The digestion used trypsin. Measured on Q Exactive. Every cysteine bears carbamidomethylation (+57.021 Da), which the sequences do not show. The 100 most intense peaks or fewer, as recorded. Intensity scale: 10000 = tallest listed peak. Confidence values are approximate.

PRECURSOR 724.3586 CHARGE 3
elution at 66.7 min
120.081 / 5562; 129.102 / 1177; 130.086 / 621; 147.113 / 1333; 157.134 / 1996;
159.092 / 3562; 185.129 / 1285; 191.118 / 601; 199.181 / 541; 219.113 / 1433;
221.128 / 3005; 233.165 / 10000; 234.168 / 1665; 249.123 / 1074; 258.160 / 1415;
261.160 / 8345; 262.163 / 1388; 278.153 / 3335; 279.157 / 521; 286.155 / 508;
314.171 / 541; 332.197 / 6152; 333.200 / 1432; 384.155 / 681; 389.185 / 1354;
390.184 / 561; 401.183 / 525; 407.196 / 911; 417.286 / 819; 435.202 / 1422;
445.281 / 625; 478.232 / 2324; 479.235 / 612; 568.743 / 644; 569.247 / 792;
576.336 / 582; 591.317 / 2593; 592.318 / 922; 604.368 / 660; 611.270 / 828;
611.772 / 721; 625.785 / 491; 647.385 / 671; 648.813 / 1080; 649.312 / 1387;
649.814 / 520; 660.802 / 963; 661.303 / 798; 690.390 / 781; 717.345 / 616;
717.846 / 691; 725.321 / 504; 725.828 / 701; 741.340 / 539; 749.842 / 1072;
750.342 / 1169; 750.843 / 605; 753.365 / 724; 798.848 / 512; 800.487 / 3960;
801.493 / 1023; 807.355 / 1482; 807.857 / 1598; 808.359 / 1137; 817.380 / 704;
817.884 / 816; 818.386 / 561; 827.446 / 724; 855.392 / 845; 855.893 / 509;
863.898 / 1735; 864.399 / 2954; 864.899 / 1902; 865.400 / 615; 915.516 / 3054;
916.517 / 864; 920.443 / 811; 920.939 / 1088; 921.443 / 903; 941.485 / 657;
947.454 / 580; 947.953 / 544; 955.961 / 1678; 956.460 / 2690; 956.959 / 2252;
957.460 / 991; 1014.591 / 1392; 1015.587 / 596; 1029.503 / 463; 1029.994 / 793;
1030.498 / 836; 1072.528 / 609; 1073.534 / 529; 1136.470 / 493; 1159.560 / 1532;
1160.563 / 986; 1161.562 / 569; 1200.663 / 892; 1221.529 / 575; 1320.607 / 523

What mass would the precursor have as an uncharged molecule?
The neutral mass is 2170.054 Da, from (m/z − 1.00728) × 3.

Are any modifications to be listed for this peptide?
None to report.

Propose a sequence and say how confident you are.
IFAILDSDHSMNHVLAEMK, probability 0.99

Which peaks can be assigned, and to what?
233.165 → a2
261.160 → b2
332.197 → b3
120.081 → F immonium
278.153 → y2
864.399 → y15^2+i
956.460 → y17^2+i
591.317 → y5
478.232 → y4
956.959 → y17^2+2i
157.134 → AI-CO internal
864.899 → y15^2+2i
863.898 → y15^2
955.961 → y17^2
234.168 → a2+i
807.857 → y14^2+i
1159.560 → y10
807.355 → y14^2
219.113 → FA internal
333.200 → b3+i
262.163 → b2+i
649.312 → y11^2+i
389.185 → y3-H2O
147.113 → y1
185.129 → AI internal
129.102 → y1-H2O
750.342 → y13^2+i
808.359 → y14^2+2i
920.939 → y16^2+i
648.813 → y11^2
749.842 → y13^2
957.460 → y17^2+3i
1160.563 → y10+i
592.318 → y5+i
407.196 → y3
921.443 → y16^2+2i
855.392 → y15-NH3^2
417.286 → a4
920.443 → y16^2
690.390 → y6
827.446 → y7
941.485 → y8
445.281 → b4
130.086 → y1-NH3
865.400 → y15^2+3i
479.235 → y4+i
1072.528 → y9
750.843 → y13^2+2i
191.118 → FA-CO internal
947.454 → b17^2
1161.562 → y10+2i
390.184 → y3-H2O+i
947.953 → b17^2+i
314.171 → LAE internal
741.340 → b13^2
1073.534 → y9+i
279.157 → y2+i
649.814 → y11^2+2i
798.848 → y14-NH3^2
855.893 → y15-NH3^2+i